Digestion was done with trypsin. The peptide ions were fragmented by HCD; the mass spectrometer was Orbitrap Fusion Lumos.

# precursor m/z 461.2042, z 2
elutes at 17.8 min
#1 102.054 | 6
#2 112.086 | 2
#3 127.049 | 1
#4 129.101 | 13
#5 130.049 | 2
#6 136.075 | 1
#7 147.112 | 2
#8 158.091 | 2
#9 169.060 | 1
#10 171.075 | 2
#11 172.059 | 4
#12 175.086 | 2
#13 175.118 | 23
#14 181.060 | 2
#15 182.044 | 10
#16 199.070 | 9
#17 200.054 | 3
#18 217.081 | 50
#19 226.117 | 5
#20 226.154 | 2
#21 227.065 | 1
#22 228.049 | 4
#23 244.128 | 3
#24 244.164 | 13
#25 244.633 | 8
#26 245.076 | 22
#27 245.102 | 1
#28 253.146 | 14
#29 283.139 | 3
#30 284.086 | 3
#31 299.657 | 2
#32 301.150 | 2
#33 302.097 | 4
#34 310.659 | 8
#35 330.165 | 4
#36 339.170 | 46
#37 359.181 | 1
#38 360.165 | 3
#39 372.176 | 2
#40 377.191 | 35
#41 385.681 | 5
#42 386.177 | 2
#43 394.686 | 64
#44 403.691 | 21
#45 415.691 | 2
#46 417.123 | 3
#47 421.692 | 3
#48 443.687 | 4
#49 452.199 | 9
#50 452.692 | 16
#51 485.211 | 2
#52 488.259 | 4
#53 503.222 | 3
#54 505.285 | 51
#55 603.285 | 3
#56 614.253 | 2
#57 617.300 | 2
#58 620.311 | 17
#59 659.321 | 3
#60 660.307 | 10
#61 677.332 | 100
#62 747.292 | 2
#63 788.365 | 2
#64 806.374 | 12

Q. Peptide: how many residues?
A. Residue count: 7.

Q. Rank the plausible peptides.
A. DEGDKW[Oxidation]R (90%)

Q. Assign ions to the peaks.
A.
102.054: Imm-E
112.086: Imm-R-17
158.091: y(1)-17
175.118: y(1)
217.081: a(2)
227.065: b(2)-18
244.128: int DK
245.076: b(2)
284.086: b(3)-18
301.150: int GDK
302.097: b(3)
310.659: y(4)^2
330.165: y(5)-18^2
339.170: y(5)^2
359.181: y(2)-18
360.165: y(2)-17
377.191: y(2)
394.686: y(6)-18^2
403.691: y(6)^2
417.123: b(4)
452.199: prec-18^2
452.692: prec-17^2
488.259: y(3)-17
503.222: int GDKW[Oxidation]
505.285: y(3)
603.285: y(4)-17
620.311: y(4)
659.321: y(5)-18
660.307: y(5)-17
677.332: y(5)
747.292: b(6)
788.365: y(6)-18
806.374: y(6)

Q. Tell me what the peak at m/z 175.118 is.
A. It is y(1) at m/z 175.118: the last residue (R), charge 1+.

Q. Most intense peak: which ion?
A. The peak at m/z 677.332 is assigned to y(5), which represents the last 5 residues (GDKWR), charge 1+.